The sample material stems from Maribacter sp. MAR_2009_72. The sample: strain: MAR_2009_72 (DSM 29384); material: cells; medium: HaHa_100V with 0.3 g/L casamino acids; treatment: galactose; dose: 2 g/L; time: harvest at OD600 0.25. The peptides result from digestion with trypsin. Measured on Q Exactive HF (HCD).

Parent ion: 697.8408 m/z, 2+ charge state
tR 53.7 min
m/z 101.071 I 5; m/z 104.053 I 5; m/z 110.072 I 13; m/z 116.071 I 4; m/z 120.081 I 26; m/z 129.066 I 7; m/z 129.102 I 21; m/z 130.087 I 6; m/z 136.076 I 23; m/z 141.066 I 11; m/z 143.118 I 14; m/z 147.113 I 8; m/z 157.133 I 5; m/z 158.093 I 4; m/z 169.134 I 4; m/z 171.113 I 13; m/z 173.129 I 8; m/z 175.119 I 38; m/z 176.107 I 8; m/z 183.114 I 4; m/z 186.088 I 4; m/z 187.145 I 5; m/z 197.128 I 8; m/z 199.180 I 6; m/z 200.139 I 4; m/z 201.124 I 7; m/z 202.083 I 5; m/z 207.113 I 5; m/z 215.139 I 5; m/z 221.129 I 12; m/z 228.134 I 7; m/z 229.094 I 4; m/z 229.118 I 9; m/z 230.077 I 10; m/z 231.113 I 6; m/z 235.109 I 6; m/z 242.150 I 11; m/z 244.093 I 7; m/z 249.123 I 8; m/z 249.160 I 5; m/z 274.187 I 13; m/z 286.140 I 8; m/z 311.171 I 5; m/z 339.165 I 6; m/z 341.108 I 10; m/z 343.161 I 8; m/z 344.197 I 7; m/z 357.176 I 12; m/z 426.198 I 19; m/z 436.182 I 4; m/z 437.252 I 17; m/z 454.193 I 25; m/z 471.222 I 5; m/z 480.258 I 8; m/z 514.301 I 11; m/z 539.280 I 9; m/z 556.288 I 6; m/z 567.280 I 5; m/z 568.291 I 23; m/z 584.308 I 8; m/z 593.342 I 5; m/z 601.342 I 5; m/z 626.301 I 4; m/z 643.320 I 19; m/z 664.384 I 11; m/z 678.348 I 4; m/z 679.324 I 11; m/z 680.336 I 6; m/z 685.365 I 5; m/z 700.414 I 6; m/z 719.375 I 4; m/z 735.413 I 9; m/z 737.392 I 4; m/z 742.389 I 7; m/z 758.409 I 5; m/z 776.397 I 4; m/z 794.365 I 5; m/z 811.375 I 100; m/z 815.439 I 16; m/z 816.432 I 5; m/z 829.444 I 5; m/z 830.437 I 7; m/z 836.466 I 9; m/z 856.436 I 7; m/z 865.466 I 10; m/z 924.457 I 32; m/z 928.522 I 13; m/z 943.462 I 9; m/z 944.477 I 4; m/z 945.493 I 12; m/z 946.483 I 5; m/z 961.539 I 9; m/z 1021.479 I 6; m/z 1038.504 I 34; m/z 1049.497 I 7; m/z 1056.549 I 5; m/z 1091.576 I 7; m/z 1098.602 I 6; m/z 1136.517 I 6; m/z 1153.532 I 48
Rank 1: AGIDNLDQMYVR (confidence 0.99)
Calculated mass: 1393.6660 Da
Bonds covered: 9 of 11
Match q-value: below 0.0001
Precursor neutral mass: 1393.667 Da
Order not shown by the fragments: A1-G2, D7-Q8
Assignments: y6 = 811.38, y9 = 1153.53, y1 = 175.12, y8 = 1038.50, y7 = 924.46, b5-NH3 = 454.19, y4 = 568.29, imm Y = 136.08, y3 = 437.25, internal-GI-CO = 143.12, y2 = 274.19, internal-GI = 171.11, b4 = 357.18, y5-NH3 = 679.32, b3 = 242.15, internal-DN = 230.08, internal-ID = 229.12, internal-IDN = 343.16, b6 = 584.31, internal-GID = 286.14, internal-DQ = 244.09, internal-ID-CO = 201.12, internal-NL = 228.13, b2 = 129.07, y8-NH3 = 1021.48, b4-H2O = 339.17, b6-NH3 = 567.28, internal-DN-CO = 202.08, imm M = 104.05, b5 = 471.22, a2 = 101.07, internal-NL-CO = 200.14, y1-NH3 = 158.09